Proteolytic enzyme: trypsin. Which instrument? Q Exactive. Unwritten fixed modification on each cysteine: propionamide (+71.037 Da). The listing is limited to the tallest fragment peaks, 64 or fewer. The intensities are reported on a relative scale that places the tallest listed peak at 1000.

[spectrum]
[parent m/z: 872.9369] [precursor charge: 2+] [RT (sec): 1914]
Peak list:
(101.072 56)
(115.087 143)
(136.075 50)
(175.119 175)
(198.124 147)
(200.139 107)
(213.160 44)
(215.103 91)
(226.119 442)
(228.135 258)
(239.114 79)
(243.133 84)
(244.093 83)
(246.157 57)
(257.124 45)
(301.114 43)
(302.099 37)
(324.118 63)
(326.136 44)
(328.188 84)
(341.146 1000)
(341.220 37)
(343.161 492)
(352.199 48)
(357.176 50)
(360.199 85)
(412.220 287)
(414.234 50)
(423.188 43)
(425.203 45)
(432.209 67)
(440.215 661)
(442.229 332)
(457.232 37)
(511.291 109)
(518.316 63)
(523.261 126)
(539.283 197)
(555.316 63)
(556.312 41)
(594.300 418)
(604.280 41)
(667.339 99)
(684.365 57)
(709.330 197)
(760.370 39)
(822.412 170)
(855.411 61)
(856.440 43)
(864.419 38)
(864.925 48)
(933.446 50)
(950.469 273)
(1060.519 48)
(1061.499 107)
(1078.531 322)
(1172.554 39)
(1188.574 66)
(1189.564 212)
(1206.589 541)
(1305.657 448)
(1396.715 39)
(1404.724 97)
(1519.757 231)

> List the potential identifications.
PQDVVQQQLDAYNAR
Match confidence: almost certain

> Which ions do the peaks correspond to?
| m/z | ion |
|---|---|
| 101.072 | imm(Q) |
| 136.075 | imm(Y) |
| 175.119 | y1 |
| 198.124 | a2 |
| 200.139 | internal VQ-CO |
| 215.103 | internal DV |
| 226.119 | b2 |
| 228.135 | internal VQ |
| 244.093 | internal QD |
| 246.157 | y2 |
| 257.124 | internal QQ |
| 324.118 | b3-NH3 |
| 341.146 | b3 |
| 343.161 | internal QDV |
| 357.176 | internal QLD |
| 360.199 | y3 |
| 412.220 | a4 |
| 423.188 | b4-NH3 |
| 440.215 | b4 |
| 442.229 | internal QDVV |
| 511.291 | a5 |
| 523.261 | y4 |
| 539.283 | b5 |
| 594.300 | y5 |
| 667.339 | b6 |
| 709.330 | y6 |
| 822.412 | y7 |
| 864.419 | precursor-NH3(2+) |
| 864.925 | precursor-NH3(2+) 13C |
| 933.446 | y8-NH3 |
| 950.469 | y8 |
| 1060.519 | y9-H2O |
| 1061.499 | y9-NH3 |
| 1078.531 | y9 |
| 1188.574 | y10-H2O |
| 1189.564 | y10-NH3 |
| 1206.589 | y10 |
| 1305.657 | y11 |
| 1404.724 | y12 |
| 1519.757 | y13 |

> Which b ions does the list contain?
b2, b3, b4, b5 and b6.

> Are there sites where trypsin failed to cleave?
Zero.

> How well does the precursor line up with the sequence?
Referenced to the computed m/z of 872.9343, the error is +3.0 ppm.